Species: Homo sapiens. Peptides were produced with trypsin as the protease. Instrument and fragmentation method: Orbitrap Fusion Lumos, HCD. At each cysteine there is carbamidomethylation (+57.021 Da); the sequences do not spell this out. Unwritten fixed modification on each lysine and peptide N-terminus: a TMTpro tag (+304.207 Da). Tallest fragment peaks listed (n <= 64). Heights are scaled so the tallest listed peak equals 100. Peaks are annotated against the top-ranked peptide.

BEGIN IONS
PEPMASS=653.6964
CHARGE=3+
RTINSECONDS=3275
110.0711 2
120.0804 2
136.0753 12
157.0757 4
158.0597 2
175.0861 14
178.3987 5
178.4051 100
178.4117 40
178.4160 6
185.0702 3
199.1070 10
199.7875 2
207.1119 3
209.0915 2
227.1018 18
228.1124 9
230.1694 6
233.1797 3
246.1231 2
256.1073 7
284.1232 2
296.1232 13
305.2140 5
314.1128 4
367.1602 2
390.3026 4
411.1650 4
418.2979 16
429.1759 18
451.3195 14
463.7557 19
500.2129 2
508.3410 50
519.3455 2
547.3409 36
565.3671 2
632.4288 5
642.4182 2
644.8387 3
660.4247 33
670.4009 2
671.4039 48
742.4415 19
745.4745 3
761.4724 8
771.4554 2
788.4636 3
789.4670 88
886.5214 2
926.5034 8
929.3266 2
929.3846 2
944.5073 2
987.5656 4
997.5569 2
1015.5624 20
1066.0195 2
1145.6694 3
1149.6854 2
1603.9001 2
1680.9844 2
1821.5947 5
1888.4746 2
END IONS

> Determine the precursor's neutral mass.
1958.067 Da = 3 × (m/z − 1.00728).

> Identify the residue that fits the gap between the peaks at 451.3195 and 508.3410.
A difference of 57.0215 is observed; it matches glycine (G), residue mass 57.0215.

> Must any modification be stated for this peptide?
Yes. The peptide carries the following: oxidation on W7.

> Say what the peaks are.
y1 +K at 451.3195; y2 +G at 508.3410; y3 +Y at 671.4039; y4 +A at 742.4415; y5 +W[+15.9949] at 944.5073; b1 +L at 418.2979; b2 +E at 547.3409; b3 +I at 660.4247; b4 +E at 789.4670; b5 +P at 886.5214; b6 +E at 1015.5624; b3-H2O at 642.4182; b4-H2O at 771.4554; b6-H2O at 997.5569; a1 at 390.3026; a2 at 519.3455; a3 at 632.4288; a4 at 761.4724; a6 at 987.5656; int EP-CO at 199.1070; int EP-H2O at 209.0915; int EP at 227.1018; int PEW[+15.9949]-H2O at 411.1650; int PEW[+15.9949] at 429.1759; int PEW[+15.9949]A at 500.2129; imm(Y) at 136.0753; cleaved tag at 305.2140

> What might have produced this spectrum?
LEIEPEW[+15.9949]AYGK
Estimated probability: 90%

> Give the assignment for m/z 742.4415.
The ion y4 gives the peak at m/z 742.4415; it corresponds to the last 4 residues (AYGK), charge 1+.

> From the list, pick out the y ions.
y1, y2, y3, y4 and y5.

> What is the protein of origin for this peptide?
Peptidyl-prolyl cis-trans isomerase FKBP3 (FKBP3, Q00688), residues 190 to 200.